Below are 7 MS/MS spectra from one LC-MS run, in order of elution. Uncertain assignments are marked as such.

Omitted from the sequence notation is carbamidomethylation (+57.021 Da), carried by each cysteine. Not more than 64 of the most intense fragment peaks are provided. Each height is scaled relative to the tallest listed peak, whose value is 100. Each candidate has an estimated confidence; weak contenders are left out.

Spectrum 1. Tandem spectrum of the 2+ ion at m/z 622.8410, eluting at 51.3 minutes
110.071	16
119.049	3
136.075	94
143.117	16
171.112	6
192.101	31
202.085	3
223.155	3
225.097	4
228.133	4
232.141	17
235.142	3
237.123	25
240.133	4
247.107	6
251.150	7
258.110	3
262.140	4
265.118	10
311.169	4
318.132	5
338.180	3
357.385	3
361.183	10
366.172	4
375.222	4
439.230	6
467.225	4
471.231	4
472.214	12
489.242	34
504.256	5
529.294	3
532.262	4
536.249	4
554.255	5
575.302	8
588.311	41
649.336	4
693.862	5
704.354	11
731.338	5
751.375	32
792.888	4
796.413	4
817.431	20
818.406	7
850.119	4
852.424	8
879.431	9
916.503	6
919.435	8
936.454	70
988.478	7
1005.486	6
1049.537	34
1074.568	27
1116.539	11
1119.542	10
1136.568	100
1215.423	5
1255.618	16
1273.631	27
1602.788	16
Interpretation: AVGTVIEAELDK, 90%
Monoisotopic mass: 1243.6660 Da | Share of listed intensity explained: 13% | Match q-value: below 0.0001 | Organism: Staphylococcus aureus | Order not fixed by the main ion series: A1-V2, A8-E9, D11-K12
Fragment assignments: 1074.568 = y(10); 817.431 = y(7); 143.117 = a(2); 704.354 = y(6); 575.302 = y(5); 916.503 = y(8); 171.112 = b(2); 262.140 = y(2); 228.133 = b(3); 375.222 = y(3); 311.169 = b(4)-H2O

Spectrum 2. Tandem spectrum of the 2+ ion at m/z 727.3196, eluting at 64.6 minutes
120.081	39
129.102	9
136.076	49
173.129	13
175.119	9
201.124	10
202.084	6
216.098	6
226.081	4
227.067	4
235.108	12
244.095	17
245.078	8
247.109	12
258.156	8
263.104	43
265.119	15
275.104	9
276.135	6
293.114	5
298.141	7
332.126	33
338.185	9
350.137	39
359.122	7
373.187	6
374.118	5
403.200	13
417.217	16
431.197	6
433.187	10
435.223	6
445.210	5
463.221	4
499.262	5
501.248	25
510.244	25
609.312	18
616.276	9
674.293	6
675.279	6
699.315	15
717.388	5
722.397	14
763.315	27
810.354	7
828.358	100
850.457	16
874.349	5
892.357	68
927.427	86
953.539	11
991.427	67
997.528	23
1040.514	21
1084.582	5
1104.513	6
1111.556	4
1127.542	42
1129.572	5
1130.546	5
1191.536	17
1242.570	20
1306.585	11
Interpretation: FDSLVEM[+15.9949]DYYR, 99%
Monoisotopic mass: 1452.6231 Da | Share of listed intensity explained: 70% | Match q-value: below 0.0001 | Organism: Staphylococcus aureus | Order not fixed by the main ion series: none
Fragment assignments: 828.358 = y(6)-CH4SO; 927.427 = y(7)-CH4SO; 892.357 = y(6); 991.427 = y(7); 136.076 = imm Y; 263.104 = b(2); 1127.542 = y(9)-CH4SO; 120.081 = imm F; 350.137 = b(3); 332.126 = b(3)-H2O; 763.315 = y(5); 501.248 = y(3); 1040.514 = y(8)-CH4SO; 1242.570 = y(10)-CH4SO; 1191.536 = y(9); 699.315 = y(5)-CH4SO; 173.129 = internal SL-CO; 235.108 = a(2); 1306.585 = y(10); 201.124 = internal SL; 175.119 = y(1); 616.276 = y(4); 338.185 = y(2); 1104.513 = y(8); 435.223 = a(4); 874.349 = y(6)-H2O; 445.210 = b(4)-H2O; 463.221 = b(4)

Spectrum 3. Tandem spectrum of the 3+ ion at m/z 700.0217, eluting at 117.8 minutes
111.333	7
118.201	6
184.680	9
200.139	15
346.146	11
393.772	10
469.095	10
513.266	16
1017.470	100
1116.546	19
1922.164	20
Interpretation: NIDAVINIEVPEEELMNR, 60%
Fragment assignments: 1017.470 = y(8); 1116.546 = y(9); 513.266 = b(5); 200.139 = a(2)

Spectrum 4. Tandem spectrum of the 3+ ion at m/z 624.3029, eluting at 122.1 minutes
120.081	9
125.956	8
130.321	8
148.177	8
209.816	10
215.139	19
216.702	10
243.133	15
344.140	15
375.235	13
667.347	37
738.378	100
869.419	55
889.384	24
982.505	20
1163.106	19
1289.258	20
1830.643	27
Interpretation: ELVDEVGM[+15.9949]LMAYEVTR, 90%
Monoisotopic mass: 1869.8852 Da | Share of listed intensity explained: 62% | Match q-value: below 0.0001 | Organism: Staphylococcus aureus | Order not fixed by the main ion series: E1-L2, V3-M8, Y12-E13, V14-R16
Fragment assignments: 738.378 = y(6); 869.419 = y(7); 667.347 = y(5); 982.505 = y(8); 215.139 = a(2); 243.133 = b(2); 375.235 = y(3)

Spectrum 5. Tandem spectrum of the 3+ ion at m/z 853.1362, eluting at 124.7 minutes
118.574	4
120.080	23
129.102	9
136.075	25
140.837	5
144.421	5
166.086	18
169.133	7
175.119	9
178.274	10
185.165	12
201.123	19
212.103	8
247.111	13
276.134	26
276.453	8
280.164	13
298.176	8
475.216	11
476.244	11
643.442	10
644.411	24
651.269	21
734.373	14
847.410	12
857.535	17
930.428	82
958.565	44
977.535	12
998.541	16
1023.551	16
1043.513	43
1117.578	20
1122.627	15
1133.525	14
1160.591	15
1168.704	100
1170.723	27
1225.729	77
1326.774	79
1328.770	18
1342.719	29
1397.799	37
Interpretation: VM[+15.9949]TSDTPVTIVATGPLTNVATALIR, 90%
Monoisotopic mass: 2556.3833 Da | Share of listed intensity explained: 61% | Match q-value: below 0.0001 | Order not fixed by the main ion series: V1-M2, T3-T6, P7-V11, P15-L16, N18-V19, A20-I24
Fragment assignments: 1168.704 = y(11); 930.428 = b(9)-H2O; 1326.774 = y(13); 1225.729 = y(12); 958.565 = y(9); 1043.513 = b(10)-H2O; 1397.799 = y(14); 644.411 = y(6); 651.269 = b(6); 201.123 = internal VT; 857.535 = y(8); 1160.591 = b(11); 247.111 = b(2); 280.164 = internal TPV-H2O; 175.119 = y(1); 298.176 = internal TPV

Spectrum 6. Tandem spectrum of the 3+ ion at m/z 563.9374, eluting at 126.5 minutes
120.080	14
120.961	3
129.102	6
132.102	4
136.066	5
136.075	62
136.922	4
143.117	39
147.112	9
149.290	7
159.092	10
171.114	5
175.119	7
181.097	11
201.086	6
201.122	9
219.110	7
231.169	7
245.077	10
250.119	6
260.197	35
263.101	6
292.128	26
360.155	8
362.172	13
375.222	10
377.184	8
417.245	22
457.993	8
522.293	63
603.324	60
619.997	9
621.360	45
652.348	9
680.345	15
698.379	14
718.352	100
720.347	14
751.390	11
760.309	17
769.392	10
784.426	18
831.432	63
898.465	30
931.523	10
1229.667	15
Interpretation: TDEGLDEVIDWIER, 90%
Monoisotopic mass: 1688.7893 Da | Share of listed intensity explained: 30% | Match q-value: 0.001 | Organism: Staphylococcus aureus | Order not fixed by the main ion series: T1-V8, I12-E13
Fragment assignments: 718.352 = y(5); 831.432 = y(6); 603.324 = y(4); 417.245 = y(3); 159.092 = imm W; 175.119 = y(1)

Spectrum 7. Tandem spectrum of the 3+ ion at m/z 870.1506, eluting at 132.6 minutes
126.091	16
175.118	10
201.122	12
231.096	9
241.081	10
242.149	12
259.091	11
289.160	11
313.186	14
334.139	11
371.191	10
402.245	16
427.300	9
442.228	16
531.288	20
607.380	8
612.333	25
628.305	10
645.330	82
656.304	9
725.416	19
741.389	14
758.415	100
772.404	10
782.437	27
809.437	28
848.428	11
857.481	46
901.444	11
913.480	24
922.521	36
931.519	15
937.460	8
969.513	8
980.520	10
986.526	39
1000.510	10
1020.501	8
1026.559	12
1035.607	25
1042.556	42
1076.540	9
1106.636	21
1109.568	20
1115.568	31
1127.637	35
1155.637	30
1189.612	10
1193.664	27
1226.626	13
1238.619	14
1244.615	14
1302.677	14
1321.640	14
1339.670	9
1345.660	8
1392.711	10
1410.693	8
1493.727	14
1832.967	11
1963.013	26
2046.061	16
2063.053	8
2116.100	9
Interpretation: GFEIKPEIAGLM[+15.9949]LSAIISDSLLFK, 90%
Monoisotopic mass: 2607.4234 Da | Share of listed intensity explained: 25% | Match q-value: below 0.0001 | Organism: Staphylococcus aureus | Order not fixed by the main ion series: G1-E3, I4-G10, S18-D19, S20-K24
Fragment assignments: 1042.556 = b(10); 922.521 = y(8); 1127.637 = a(11); 1155.637 = b(11); 809.437 = y(7); 1193.664 = y(11); 1035.607 = y(9); 1106.636 = y(10); 1302.677 = b(12); 242.149 = internal IAG; 334.139 = b(3); 371.191 = internal EIAG; 607.380 = y(5)

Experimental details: Organism(s): Staphylococcus aureus. Digestion of the proteins employed trypsin. Acquired on Orbitrap Fusion Lumos.